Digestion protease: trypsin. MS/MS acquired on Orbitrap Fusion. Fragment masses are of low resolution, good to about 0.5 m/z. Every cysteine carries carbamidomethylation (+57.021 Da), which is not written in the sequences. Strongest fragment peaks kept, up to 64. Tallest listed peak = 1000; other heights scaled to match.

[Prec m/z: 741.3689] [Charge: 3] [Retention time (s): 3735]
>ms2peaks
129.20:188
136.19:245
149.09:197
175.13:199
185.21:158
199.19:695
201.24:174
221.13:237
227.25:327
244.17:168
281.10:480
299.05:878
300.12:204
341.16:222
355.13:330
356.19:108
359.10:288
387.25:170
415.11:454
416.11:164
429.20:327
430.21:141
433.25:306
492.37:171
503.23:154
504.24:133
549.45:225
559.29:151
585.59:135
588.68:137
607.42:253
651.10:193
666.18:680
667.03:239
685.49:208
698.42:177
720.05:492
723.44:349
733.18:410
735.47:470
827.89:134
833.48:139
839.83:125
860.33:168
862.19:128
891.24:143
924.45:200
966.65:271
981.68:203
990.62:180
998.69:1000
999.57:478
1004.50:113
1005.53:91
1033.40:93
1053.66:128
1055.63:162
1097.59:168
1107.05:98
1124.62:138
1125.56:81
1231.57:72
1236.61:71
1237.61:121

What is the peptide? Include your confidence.
ILSQDKEHFAEM(ox)AVDAVFR [99%]

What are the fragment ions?
y1 = 175.13, a2 = 199.19, b2 = 227.25, y4 = 492.37, b10²⁺ = 585.59, y5 = 607.42, y17³⁺ = 666.18, b6 = 685.49, b12²⁺ = 723.44, p-H2O³⁺ = 735.47, y14²⁺ = 833.48, y15²⁺ = 891.24, y8 = 924.45, y17²⁺ = 998.69, y9 = 1053.66, y10 = 1124.62, y10 isotope = 1125.56

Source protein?
T-complex protein 1 subunit beta (CCT2, Q940P8), residues 166 to 184.

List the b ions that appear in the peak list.
b2, b6, b10 and b12.

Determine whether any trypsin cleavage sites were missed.
The chain stayed uncut after K6, which makes 1.

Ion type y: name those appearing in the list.
y1, y4, y5, y8, y9, y10, y14, y15 and y17.